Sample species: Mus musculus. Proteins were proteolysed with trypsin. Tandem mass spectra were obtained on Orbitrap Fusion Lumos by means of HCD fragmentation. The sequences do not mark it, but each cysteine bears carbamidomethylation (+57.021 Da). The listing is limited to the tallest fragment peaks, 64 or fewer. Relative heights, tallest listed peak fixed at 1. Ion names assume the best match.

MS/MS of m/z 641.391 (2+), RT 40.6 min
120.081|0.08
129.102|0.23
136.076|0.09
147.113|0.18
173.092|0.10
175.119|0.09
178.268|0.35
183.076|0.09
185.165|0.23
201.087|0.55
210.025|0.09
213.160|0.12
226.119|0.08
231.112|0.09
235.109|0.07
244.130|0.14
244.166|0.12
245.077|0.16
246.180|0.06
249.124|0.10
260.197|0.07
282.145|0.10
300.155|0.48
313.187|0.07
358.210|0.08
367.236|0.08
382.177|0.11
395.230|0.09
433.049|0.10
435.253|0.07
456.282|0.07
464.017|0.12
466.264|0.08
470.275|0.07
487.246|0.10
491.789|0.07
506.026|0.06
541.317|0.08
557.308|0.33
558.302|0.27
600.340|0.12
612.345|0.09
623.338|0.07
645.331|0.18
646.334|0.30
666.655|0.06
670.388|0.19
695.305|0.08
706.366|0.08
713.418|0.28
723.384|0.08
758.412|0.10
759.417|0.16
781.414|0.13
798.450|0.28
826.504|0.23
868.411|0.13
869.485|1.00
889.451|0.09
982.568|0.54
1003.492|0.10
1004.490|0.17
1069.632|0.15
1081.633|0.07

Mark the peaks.
ion	m/z
y1 +K	147.11
y2 +P	244.17
y3 +N	358.21
y4 +E	487.25
y5 +I	600.34
y6 +L	713.42
y7 +I	826.50
y9 +DK	1069.63
b2 +VL	213.16
b4 +DK	456.28
y1-H2O	129.10
a2	185.17

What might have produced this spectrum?
VLDKILIENPK (prob. 0.99)

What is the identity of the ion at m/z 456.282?
The peak at m/z 456.282 is b4: the first 4 residues (VLDK), charge 1+.